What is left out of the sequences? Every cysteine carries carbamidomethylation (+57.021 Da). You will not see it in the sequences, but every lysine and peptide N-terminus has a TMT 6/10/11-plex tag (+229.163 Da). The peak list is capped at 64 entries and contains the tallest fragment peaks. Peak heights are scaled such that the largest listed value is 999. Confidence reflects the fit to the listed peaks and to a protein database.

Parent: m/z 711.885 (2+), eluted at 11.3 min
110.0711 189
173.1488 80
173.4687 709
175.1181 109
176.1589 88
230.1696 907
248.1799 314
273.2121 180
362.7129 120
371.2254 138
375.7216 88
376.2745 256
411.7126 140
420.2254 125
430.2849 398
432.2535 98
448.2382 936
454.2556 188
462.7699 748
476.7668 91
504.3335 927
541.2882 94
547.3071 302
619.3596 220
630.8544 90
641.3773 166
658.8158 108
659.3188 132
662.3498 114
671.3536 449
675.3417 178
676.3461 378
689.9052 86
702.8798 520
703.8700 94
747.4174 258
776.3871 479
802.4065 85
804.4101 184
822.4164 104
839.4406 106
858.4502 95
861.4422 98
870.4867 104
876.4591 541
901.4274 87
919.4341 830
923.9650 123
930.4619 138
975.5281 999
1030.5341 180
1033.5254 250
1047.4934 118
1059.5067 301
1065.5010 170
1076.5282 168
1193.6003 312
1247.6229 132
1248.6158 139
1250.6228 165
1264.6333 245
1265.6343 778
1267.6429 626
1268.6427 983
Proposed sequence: W(+31.99)VEQDQK (confidence 90%)
PTMs: dioxidation on W1 | Theoretical neutral mass: 1421.7556 Da | Explained intensity: 41% | Protein's organism: Chaetomium thermophilum | Measured neutral mass: 1421.755 Da | Order not fixed by the main ion series: none
Fragment annotation: 230.1696 cleaved tag, 376.2745 y1, 448.2382 b1, 504.3335 y2, 547.3071 b2, 619.3596 y3, 676.3461 b3, 702.8798 p-H2O^2, 747.4174 y4, 804.4101 b4, 858.4502 y5-H2O, 876.4591 y5, 901.4274 b5-H2O, 919.4341 b5, 975.5281 y6, 1047.4934 b6

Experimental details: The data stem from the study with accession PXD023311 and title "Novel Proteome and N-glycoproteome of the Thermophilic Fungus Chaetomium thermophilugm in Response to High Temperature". The sample was taken from Thermochaetoides thermophila. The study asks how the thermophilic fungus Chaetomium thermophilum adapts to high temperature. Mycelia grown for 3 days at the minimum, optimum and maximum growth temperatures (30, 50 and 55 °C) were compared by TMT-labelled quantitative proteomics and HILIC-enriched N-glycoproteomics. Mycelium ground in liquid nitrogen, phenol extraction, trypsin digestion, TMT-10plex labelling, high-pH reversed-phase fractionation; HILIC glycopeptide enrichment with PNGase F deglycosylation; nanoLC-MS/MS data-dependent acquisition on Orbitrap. Digestion protease: trypsin. Fragmentation was carried out by HCD, with Q Exactive Plus as the instrument.